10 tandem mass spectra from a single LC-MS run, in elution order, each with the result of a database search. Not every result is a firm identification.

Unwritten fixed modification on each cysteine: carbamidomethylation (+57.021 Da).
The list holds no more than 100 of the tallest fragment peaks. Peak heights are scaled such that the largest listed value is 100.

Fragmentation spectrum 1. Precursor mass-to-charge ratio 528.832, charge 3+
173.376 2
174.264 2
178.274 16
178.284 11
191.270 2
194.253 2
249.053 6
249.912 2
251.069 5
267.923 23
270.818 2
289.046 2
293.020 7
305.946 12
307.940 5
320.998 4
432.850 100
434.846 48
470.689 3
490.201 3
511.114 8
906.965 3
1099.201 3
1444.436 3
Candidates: none found
Precursor neutral mass: 1583.474 Da

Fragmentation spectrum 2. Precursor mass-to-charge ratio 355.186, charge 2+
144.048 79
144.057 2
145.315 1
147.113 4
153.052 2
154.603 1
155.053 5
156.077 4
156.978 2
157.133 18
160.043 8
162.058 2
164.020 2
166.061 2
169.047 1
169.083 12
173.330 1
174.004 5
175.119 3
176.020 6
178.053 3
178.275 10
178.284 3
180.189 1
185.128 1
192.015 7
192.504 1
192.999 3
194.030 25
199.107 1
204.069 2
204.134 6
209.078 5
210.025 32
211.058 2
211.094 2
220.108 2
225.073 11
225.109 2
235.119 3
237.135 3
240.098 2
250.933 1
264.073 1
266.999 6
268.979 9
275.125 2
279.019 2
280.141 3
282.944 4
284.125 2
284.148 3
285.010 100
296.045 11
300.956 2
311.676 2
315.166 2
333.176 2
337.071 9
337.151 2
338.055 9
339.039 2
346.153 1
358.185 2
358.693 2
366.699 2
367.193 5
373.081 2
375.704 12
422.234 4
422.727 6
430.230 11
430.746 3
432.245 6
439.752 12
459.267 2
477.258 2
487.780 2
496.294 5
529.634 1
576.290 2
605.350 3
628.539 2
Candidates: no peptide assigned
Precursor neutral mass: 708.357 Da

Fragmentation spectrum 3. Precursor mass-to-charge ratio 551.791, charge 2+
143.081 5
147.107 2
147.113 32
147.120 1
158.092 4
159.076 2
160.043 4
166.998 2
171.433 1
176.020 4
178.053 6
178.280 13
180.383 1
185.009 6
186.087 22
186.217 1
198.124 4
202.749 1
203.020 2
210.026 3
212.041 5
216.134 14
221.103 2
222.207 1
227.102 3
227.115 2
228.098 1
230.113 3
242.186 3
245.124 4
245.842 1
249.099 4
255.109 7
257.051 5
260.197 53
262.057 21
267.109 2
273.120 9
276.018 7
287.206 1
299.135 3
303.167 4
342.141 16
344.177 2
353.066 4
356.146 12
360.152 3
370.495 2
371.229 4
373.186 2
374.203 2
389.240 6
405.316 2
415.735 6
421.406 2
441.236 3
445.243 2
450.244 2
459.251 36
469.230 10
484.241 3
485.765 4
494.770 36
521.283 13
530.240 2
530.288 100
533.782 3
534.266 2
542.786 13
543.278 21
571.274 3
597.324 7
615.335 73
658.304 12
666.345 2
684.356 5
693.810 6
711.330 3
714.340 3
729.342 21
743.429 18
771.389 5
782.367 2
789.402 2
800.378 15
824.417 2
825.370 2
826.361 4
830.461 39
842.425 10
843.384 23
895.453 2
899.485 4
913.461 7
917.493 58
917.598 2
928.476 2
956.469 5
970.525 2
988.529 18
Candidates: unidentified
Precursor neutral mass: 1101.567 Da

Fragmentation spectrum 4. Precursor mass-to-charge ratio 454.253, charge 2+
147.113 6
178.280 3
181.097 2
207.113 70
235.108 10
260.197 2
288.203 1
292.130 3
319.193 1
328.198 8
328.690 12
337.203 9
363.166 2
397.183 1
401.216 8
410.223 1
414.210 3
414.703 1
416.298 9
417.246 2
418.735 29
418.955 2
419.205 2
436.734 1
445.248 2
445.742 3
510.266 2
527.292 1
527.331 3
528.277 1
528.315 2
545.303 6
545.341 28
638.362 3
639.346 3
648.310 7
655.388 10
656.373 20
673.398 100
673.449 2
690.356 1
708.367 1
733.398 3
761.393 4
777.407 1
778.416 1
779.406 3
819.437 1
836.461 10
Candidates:
1. AYQLSGIR (fairly high, 85%)
Backbone bonds with an ion: 4 of 7
Protein: Transcription factor IIIB 50 kDa subunit (Brf2, Q3UAW9)
Protein's organism: Mus musculus
Precursor neutral mass: 906.491 Da
Assigned peaks: 673.398 = y6 | 207.113 = a2 | 418.735 = y7++ | 545.341 = y5 | 656.373 = y6-NH3 | 328.690 = y6-NH3++ | 235.108 = b2 | 836.461 = y7 | 655.388 = y6-H2O | 337.203 = y6++ | 328.198 = y3-NH3 | 527.331 = y5-H2O | 292.130 = int YQ | 445.742 = precursor-NH3++ | 528.315 = y5-NH3 | 445.248 = precursor-H2O++ | 363.166 = b3 | 410.223 = y7-NH3++ | 819.437 = y7-NH3 | 288.203 = y2

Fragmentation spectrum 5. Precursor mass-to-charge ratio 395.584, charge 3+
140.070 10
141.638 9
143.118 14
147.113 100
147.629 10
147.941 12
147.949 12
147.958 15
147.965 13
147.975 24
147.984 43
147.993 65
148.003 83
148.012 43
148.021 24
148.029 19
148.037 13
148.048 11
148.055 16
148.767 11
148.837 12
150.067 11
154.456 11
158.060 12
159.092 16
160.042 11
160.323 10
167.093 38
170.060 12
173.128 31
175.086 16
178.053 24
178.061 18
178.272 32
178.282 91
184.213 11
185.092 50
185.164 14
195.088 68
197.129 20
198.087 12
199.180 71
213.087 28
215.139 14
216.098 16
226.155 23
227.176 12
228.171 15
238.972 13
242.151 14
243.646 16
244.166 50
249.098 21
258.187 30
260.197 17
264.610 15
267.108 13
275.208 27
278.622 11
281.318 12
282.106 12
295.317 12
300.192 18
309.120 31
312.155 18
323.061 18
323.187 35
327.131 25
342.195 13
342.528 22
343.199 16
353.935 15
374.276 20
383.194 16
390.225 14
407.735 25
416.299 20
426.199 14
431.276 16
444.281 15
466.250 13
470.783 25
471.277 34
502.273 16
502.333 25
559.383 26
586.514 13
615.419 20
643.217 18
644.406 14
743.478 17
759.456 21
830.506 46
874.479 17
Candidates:
1. LLQSQLQVKK (high, 98%)
Backbone bonds with an ion: 8 of 9
Precursor neutral mass: 1183.730 Da
Assigned peaks: 147.113 = y1 | 199.180 = a2 | 830.506 = y7 | 471.277 = y8-NH3++ | 275.208 = y2 | 470.783 = y8-H2O++ | 502.333 = y4 | 374.276 = y3 | 615.419 = y5 | 743.478 = y6 | 227.176 = b2

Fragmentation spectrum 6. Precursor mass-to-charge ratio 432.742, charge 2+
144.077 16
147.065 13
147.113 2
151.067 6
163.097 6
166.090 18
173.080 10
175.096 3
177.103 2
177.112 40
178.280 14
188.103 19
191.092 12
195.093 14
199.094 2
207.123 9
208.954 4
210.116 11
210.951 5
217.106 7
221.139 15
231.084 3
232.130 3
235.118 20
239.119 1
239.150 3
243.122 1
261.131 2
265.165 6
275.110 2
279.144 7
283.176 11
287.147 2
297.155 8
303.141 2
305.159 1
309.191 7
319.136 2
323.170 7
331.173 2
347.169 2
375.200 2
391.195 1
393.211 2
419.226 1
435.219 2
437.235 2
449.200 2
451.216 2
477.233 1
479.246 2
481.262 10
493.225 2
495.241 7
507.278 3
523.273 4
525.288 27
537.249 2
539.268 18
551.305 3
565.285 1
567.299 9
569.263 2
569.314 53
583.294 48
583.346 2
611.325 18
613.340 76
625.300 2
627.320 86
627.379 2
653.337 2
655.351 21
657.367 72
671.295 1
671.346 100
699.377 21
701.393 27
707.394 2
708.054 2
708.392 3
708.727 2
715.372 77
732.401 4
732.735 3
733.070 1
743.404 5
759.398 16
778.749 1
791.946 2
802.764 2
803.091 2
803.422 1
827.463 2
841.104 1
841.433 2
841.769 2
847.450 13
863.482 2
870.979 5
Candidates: unknown
Precursor neutral mass: 863.469 Da

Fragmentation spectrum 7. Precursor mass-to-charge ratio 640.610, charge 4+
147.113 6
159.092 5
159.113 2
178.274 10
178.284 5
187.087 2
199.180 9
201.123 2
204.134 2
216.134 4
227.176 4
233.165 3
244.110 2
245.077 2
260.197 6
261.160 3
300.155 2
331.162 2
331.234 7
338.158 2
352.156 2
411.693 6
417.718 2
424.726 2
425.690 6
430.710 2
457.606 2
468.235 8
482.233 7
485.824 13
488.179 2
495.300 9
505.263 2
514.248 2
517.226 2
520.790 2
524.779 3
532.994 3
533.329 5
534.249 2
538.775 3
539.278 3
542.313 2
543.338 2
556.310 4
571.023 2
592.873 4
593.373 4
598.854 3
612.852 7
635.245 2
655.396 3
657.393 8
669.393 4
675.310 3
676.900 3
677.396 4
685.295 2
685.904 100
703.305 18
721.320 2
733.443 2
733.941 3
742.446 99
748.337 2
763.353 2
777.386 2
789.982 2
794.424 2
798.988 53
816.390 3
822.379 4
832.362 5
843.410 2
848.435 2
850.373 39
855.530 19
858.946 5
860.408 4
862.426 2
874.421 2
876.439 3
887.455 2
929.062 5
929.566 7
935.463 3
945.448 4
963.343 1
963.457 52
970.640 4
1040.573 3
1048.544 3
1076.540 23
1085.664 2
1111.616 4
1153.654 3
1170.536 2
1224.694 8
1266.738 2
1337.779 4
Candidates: no peptide assigned
Precursor neutral mass: 2558.411 Da

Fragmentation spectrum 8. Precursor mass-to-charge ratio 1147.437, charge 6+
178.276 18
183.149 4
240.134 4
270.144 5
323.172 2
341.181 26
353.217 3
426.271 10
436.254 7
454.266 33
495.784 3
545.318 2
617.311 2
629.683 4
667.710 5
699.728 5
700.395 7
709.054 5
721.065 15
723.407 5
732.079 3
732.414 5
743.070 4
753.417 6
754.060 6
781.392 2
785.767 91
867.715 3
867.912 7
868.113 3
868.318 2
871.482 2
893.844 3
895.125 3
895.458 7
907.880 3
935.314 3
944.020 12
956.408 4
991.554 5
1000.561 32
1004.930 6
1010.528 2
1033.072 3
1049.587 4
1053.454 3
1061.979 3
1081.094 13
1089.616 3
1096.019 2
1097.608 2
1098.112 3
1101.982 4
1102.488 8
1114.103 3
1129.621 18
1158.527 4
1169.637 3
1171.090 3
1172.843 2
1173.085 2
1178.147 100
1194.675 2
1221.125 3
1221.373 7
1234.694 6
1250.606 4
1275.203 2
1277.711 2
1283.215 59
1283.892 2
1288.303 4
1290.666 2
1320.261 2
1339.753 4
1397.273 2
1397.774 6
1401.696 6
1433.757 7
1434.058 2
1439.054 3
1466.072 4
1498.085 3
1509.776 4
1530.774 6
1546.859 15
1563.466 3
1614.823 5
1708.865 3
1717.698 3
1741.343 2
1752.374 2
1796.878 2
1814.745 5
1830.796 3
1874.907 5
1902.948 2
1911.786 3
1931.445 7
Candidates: no reliable match
Precursor neutral mass: 6878.578 Da

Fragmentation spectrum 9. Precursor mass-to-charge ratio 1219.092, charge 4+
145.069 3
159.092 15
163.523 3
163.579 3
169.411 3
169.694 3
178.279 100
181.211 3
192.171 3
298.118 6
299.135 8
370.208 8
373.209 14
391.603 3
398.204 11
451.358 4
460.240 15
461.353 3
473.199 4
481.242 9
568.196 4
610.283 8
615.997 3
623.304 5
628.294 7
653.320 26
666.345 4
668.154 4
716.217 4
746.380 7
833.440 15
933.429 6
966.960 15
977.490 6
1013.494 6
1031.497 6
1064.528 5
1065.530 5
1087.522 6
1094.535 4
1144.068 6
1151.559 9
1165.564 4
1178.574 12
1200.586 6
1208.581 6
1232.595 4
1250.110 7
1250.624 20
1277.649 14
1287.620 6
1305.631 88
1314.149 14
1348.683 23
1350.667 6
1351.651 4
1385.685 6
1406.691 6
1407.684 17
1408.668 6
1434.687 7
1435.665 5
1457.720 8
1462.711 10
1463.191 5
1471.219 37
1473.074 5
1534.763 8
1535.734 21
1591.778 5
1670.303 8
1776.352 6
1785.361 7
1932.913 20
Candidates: no peptide assigned
Precursor neutral mass: 4872.339 Da

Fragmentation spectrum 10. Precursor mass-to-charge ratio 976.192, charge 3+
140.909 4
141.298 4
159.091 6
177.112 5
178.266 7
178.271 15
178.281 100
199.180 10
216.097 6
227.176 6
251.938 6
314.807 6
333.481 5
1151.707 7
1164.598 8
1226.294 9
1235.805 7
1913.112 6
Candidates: unknown
Precursor neutral mass: 2925.554 Da

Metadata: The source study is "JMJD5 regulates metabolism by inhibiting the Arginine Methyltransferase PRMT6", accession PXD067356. Organisms in this study: Homo sapiens and Mus musculus. The study asks how the dioxygenase JMJD5 acts on its targets and identifies arginine hydroxylation of ISY1, which then inhibits PRMT6. These runs analyse ISY1 in the presence of wild-type or catalytically dead JMJD5, in triplicate, presumably to detect the JMJD5-dependent hydroxylation. Conditions of this sample: genotype: JMJD5 wild type. Protease for the digest: trypsin. The peptide ions were fragmented by HCD; the mass spectrometer was Orbitrap Fusion Lumos.